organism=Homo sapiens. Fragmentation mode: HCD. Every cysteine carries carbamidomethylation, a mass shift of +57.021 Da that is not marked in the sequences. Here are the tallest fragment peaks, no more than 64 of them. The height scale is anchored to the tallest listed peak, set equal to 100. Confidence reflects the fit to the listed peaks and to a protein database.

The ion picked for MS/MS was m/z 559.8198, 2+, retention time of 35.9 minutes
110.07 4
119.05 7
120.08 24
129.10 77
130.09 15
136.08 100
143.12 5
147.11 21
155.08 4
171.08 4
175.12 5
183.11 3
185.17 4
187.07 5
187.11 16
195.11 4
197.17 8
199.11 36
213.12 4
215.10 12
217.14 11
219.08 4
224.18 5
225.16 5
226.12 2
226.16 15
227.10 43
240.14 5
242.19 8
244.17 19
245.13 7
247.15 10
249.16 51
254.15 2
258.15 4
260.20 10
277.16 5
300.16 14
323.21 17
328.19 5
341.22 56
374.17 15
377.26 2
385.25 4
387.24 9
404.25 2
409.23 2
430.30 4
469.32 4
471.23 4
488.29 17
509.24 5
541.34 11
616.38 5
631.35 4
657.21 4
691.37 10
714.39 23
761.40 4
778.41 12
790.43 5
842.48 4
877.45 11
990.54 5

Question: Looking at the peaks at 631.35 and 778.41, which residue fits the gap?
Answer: Delta = 147.06; match: phenylalanine (F) (residue mass 147.07).

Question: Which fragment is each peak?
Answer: y1+ +K = 147.11; y2+ +P = 244.17; y3+ +P = 341.22; y4+ +F = 488.29; y6+ +PE = 714.39; y7+ +Y = 877.45; y8+ +L = 990.54; b2+ +KL = 242.19; b5+ +YPE = 631.35; b6+ +F = 778.41; y1-H2O+ = 129.10; y1-NH3+ = 130.09; y2-H2O+ = 226.16; y3-H2O+ = 323.21; b2-H2O+ = 224.18; b2-NH3+ = 225.16; b3-H2O+ = 387.24; a3+ = 377.26; int. PP = 195.11; int. PE-CO = 199.11; int. FP-CO = 217.14; int. PE = 227.10; int. FP = 245.13; int. LY-CO = 249.16; int. LY = 277.16; int. PEF = 374.17; int. PEFP = 471.23; imm. F = 120.08; imm. Y = 136.08

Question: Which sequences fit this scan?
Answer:
* KLYPEFPPK, 99%

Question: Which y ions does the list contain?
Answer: y1, y2, y3, y4, y6, y7 and y8.

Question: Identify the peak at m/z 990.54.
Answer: Peak m/z 990.54 -> y8+: the last 8 residues (LYPEFPPK), charge 1+.